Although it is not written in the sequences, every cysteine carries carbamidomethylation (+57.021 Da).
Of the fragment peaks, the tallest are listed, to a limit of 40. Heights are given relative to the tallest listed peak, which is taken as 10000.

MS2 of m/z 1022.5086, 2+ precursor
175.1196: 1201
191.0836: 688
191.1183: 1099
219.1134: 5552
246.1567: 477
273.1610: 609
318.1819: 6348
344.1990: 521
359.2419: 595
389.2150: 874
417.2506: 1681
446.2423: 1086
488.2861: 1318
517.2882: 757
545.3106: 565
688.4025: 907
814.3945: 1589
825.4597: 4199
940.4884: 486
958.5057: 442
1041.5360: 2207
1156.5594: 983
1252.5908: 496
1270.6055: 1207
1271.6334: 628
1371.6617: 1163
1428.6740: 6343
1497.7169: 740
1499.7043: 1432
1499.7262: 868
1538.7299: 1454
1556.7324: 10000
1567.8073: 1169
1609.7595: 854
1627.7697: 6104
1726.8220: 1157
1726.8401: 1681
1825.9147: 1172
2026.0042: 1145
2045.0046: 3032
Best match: AFVVAGAGTNDTDHSLELAR
Estimated confidence: 0.99
Modified residues: none | Formula: C87H138N26O31 | Calculated mass: 2043.0021 Da | Precursor error: +0.3 ppm | Share of listed intensity explained: 82% | Bond coverage: 17 of 19 | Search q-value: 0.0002 | Organism: Streptomyces rimosus | Residues the ladder does not order: A1-F2, S15-L16
Assignments: 175.1196: y1; 191.1183: a2; 219.1134: b2; 246.1567: y2; 318.1819: b3; 359.2419: y3; 417.2506: b4; 488.2861: b5; 545.3106: b6; 688.4025: y6; 814.3945: y16^2; 825.4597: y7; 940.4884: y8; 1041.5360: y9; 1156.5594: y10; 1252.5908: y11-H2O; 1270.6055: y11; 1371.6617: y12; 1428.6740: y13; 1499.7043: y14; 1538.7299: b16-H2O; 1556.7324: b16; 1609.7595: y16-H2O; 1627.7697: y16; 1726.8401: y17; 1825.9147: y18

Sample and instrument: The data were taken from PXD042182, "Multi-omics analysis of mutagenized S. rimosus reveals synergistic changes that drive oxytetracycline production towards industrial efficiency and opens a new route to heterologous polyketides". The sample comes from Streptomyces rimosus subsp. rimosus. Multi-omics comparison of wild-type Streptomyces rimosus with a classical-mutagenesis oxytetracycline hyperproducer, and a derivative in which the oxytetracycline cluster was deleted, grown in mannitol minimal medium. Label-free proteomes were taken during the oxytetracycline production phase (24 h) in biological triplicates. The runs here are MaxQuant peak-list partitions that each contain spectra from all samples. Experimental condition: material: cells. The sample was digested using trypsin. Instrument used: Q Exactive HF. Fragments with a clear isotope pattern were recalculated as singly charged ions.